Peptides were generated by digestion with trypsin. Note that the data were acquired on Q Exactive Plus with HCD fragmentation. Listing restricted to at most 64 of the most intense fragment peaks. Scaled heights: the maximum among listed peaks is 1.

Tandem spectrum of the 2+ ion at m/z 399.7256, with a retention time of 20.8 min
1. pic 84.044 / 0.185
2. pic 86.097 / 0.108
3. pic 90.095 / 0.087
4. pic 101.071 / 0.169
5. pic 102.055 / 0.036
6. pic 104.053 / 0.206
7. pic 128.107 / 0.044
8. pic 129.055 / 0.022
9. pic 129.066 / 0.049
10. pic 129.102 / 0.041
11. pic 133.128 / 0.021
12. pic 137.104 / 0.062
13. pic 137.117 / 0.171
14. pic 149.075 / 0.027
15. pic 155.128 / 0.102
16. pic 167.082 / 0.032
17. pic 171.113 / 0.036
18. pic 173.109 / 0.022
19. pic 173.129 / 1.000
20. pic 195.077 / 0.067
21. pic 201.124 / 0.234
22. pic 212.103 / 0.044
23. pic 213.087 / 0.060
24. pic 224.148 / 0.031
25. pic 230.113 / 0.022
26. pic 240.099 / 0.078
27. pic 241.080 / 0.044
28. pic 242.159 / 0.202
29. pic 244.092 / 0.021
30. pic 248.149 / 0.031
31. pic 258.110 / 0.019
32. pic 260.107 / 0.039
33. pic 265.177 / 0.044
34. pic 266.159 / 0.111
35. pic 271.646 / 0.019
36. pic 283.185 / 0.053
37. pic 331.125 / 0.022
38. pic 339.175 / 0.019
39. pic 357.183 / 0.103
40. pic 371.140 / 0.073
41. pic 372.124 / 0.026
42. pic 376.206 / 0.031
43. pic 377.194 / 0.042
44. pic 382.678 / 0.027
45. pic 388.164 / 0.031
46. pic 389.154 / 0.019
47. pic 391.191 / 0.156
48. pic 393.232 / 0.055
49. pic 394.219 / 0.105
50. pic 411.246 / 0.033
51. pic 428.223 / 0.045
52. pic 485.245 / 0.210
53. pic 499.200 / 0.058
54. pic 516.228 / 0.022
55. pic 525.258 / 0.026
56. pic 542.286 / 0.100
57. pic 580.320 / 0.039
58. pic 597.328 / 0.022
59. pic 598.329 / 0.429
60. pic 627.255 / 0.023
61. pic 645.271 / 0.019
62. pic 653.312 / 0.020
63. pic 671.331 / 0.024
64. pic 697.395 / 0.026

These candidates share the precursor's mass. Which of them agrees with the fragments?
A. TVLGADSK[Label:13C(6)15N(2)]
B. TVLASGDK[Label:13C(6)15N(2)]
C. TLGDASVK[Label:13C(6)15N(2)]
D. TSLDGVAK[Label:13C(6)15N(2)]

A, peptide TVLGADSK[Label:13C(6)15N(2)].

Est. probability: 0.99
Annotation:
86.097,imm(L/I)
101.071,int GA-CO
129.066,int GA
137.117,y1-H2O
155.128,y1
171.113,int LG
173.129,a2
201.124,b2
224.148,y2-H2O
242.159,y2
244.092,int GAD
331.125,int GADS
339.175,y3-H2O
357.183,y3
428.223,y4
485.245,y5
580.320,y6-H2O
598.329,y6
697.395,y7